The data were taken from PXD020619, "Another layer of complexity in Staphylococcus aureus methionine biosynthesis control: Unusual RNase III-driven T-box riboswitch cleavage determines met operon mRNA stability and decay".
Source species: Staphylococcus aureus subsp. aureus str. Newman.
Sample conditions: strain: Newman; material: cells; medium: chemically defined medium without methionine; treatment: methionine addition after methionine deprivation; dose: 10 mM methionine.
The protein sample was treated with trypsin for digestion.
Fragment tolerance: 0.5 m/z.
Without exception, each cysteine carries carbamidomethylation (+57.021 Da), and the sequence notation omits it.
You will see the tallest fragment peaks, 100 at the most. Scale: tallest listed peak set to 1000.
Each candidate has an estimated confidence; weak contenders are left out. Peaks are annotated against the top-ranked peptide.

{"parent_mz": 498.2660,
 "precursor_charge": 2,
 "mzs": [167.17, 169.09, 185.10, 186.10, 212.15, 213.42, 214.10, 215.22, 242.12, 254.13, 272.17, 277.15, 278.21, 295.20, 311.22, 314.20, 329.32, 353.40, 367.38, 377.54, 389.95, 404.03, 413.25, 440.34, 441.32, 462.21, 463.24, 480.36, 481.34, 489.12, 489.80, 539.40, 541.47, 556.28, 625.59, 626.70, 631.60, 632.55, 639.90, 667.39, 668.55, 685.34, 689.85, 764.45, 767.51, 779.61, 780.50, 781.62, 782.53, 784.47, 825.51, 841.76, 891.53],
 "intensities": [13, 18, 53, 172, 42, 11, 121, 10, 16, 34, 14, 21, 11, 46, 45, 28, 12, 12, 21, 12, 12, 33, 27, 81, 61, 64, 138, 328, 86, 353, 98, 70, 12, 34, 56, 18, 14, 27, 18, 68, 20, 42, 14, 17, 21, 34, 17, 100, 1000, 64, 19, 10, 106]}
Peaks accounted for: 212.15 [y2], 440.34 [y4], 782.53 [y7], 214.10 [b2], 556.28 [b5], 685.34 [b6], 784.47 [b7], 767.51 [b7-17], 186.10 [a2], 489.12 [precursor-18^2+]
Candidate: NVDQVEVGK(+8.01)
Probability: 0.99
Modifications: a heavy SILAC label on K9 | Chemical formula: C35[13C]6H70N10[15N]2O16 | Precursor mass error: -0.0 ppm | Share of listed intensity explained: 51% | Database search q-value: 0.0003 | From protein: Enoyl-[acyl-carrier-protein] reductase [NADPH] (NWMN_0881, A0A0H3K7V7) | Location: 220-228 | Organism: Staphylococcus aureus | Neutral mass: 994.517 Da